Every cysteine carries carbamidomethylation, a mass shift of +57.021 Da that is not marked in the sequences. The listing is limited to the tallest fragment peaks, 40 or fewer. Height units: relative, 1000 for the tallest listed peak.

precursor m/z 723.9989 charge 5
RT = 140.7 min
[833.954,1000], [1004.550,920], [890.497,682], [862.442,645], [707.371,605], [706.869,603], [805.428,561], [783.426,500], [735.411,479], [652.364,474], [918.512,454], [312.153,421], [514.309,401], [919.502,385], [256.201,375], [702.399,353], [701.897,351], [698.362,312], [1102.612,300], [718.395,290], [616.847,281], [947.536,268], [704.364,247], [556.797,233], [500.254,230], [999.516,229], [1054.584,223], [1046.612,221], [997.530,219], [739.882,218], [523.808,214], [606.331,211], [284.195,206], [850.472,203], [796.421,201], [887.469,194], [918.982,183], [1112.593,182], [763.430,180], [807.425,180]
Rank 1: YSPHCKLLIVSNPVDILTYVAWKISGFPKNR [firm, 99%]
Modified residues: only the fixed ones | Calculated mass: 3614.9436 Da | Share of listed intensity explained: 80% | Bonds covered: 17 of 30 | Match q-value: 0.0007 | Organism: Mus musculus | Order not shown by the fragments: Y1-L8, S11-N12, P13-V14, G26-F27, P28-R31
Marked peaks:
312.153	internal PVD
500.254	b8^2+
514.309	y4
523.808	y9^2+
556.797	b9^2+
606.331	b10^2+
616.847	y10^2+
652.364	y11^2+
698.362	b12-17^2+
701.897	y12^2+
702.399	y12^2+ M+1
706.869	b12^2+
707.371	b12^2+ M+1
718.395	y6
735.411	y19^3+
783.426	y13^2+
796.421	b14-17^2+
805.428	y7
833.954	y14^2+
862.442	b15^2+
890.497	y15^2+
918.512	y8
918.982	b16^2+
999.516	b8
1004.550	y17^2+
1046.612	y9
1102.612	y19^2+
1112.593	b9

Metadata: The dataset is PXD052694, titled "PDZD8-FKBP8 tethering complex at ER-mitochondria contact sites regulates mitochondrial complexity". The specimen is from Mus musculus. Proximity labeling with TurboID knocked into the endogenous Pdzd8 locus of mouse Neuro2a cells was used to identify proteins near PDZD8 at ER-mitochondria contact sites. Cells were labeled with biotin and biotinylated peptides were enriched and identified by LC-MS/MS. The sample: strain: Neuro2a; material: cells; genotype: Pdzd8-V5-TurboID knock-in; treatment: biotin; dose: 50 µM; time: 30 min; medium: DMEM complete; extract: streptavidin-enriched biotinylated peptides. Peptides were generated by digestion with trypsin. Analysis was carried out on Q Exactive.